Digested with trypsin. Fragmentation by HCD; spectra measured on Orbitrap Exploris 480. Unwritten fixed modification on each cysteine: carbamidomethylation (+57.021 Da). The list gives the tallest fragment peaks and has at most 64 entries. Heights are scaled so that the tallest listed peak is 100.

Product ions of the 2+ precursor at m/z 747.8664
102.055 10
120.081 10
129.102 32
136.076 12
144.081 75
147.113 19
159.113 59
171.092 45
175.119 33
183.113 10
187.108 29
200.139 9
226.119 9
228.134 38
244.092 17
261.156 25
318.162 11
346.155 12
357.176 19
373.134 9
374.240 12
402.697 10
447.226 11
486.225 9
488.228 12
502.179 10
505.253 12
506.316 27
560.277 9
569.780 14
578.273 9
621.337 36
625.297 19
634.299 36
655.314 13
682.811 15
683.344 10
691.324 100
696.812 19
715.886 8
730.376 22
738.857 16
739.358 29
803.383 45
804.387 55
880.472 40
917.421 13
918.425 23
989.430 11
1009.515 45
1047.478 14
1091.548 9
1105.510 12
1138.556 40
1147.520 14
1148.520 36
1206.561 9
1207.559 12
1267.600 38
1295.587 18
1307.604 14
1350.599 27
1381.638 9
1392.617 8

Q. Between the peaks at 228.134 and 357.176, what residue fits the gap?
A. Peak-to-peak difference 129.042; matches glutamate (E), residue mass 129.043.

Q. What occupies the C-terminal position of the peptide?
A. Arginine (R)

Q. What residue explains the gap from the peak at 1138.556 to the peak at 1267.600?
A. The gap comes to 129.044. The residue that fits is glutamate (E), residue mass 129.043.

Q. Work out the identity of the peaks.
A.
175.119	y1 +R
506.316	y4 +AFL
621.337	y5 +D
880.472	y7 +MK
1009.515	y8 +E
505.253	y8²⁺
1138.556	y9 +E
569.780	y9²⁺
1267.600	y10 +E
634.299	y10²⁺
1381.638	y11 +N
691.324	y11²⁺
228.134	b2 +IN
357.176	b3 +E
486.225	b4 +E
989.430	b8
625.297	y10-H2O²⁺
682.811	y11-NH3²⁺
200.139	a2
738.857	precursor-H2O²⁺
739.358	precursor-NH3²⁺
244.092	internal NE
373.134	internal NEE
447.226	internal DAFL
502.179	internal NEEE
102.055	immonium E
120.081	immonium F

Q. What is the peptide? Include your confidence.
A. INEEEMKDAFLR
Match confidence: near certain, 99%
Alternatives: n/a

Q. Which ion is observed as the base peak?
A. Ion y11²⁺ is the peak at m/z 691.324: the last 11 residues (NEEEMKDAFLR), charge 2+.

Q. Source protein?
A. Uncharacterized protein (DWW10_15405, A0A412Y3U2, Bacteroides intestinalis), residues 87 to 98 (shared; other genes: 3).

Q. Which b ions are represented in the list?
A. b2, b3, b4 and b8.